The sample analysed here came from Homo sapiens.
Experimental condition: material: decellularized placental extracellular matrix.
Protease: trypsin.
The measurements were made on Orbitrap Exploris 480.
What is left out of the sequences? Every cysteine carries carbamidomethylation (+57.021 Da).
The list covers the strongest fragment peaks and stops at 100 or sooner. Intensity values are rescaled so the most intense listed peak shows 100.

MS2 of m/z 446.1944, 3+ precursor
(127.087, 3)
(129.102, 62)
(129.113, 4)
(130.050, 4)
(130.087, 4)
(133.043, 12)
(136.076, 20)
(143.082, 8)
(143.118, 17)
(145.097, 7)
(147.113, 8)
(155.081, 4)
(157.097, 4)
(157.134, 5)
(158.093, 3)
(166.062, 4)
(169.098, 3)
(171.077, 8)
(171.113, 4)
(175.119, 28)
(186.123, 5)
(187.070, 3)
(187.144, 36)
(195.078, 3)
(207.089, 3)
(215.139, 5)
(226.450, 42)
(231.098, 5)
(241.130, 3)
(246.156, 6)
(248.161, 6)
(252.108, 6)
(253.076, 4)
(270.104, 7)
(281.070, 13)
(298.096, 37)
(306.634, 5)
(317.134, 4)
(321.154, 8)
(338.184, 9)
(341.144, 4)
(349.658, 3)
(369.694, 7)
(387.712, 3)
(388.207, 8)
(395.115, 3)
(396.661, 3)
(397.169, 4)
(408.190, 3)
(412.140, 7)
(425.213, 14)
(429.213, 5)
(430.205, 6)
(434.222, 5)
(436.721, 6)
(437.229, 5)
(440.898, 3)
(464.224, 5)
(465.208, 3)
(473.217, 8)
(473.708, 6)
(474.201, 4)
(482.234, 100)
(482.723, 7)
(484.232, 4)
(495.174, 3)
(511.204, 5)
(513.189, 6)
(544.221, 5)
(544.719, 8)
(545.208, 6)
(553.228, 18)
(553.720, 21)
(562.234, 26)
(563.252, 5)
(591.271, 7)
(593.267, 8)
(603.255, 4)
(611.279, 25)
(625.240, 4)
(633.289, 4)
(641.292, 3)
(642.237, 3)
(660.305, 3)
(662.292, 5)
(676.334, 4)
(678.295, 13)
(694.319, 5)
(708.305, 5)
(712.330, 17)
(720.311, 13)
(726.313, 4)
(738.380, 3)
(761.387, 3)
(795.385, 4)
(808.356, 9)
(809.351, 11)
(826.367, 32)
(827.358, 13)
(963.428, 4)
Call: GGVCHNTEGSYR
Assignment confidence: 0.99
Modified residues: only the fixed ones | Theoretical neutral mass: 1335.5626 Da | Share of listed intensity explained: 58% | Bond coverage: 9 of 11 | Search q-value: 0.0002 | From protein: Fibrillin-1 (FBN1, P35555)
Peak assignments: internal-GV-CO = 129.102 | immonium R = 129.113 | immonium C(cam) = 133.043 | immonium Y = 136.076 | internal-GV = 157.097 | y_1-NH3 = 158.093 | y_1 = 175.119 | a_3 = 186.123 | internal-EG = 187.070 | internal-TE = 231.098 | internal-HN = 252.108 | internal-CH-CO = 270.104 | internal-CH = 298.096 | y_2-NH3 = 321.154 | y_2 = 338.184 | y_3-NH3 = 408.190 | internal-CHN = 412.140 | y_3 = 425.213 | y_4-H2O = 464.224 | y_4-NH3 = 465.208 | y_8-H2O^2 = 473.217 | y_8-NH3^2 = 473.708 | y_4 = 482.234 | b_5 = 511.204 | internal-CHNT = 513.189 | y_9-H2O^2 = 553.228 | y_9-NH3^2 = 553.720 | y_9^2 = 562.234 | y_5-H2O = 593.267 | y_10-NH3^2 = 603.255 | y_5 = 611.279 | b_6 = 625.240 | y_6-H2O = 694.319 | y_6 = 712.330 | b_7 = 726.313 | y_7-H2O = 808.356 | y_7-NH3 = 809.351 | y_7 = 826.367 | y_8 = 963.428